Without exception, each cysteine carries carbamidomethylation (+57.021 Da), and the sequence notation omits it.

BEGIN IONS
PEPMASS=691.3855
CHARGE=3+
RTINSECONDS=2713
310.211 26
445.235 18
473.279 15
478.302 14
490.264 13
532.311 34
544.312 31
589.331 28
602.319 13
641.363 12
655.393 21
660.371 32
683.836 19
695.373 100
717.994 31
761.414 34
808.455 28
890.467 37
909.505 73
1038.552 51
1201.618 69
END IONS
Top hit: YIVSVPLVYETLYSGIQK, probability 90%
Mods: none; Calculated monoisotopic mass: 2071.1241 Da; Mass error: +5.1 ppm; Share of listed intensity explained: 65%; Bonds covered: 6 of 17; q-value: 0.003; Measured neutral mass: 2071.135 Da; Residues whose order the peaks leave open: Y1-V8, S14-K18
Marked peaks: 310.211 = int VPL, 473.279 = int PLVY, 532.311 = y5+, 544.312 = b5-H2O+, 602.319 = int PLVYE, 641.363 = b6-H2O+, 695.373 = y6+, 808.455 = y7+, 909.505 = y8+, 1038.552 = y9+, 1201.618 = y10+

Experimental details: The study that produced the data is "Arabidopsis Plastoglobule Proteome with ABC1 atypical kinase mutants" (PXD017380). The material is from Arabidopsis thaliana. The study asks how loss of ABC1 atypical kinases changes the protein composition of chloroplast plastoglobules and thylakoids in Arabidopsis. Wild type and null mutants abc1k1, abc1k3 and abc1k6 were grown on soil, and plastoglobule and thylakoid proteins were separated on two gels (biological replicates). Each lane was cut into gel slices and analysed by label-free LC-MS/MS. Sample details: strain: Col-0; time: 2.5 weeks growth; medium: soil, 16 hour photoperiod. Proteins were digested with trypsin. Analysis was carried out on Q Exactive.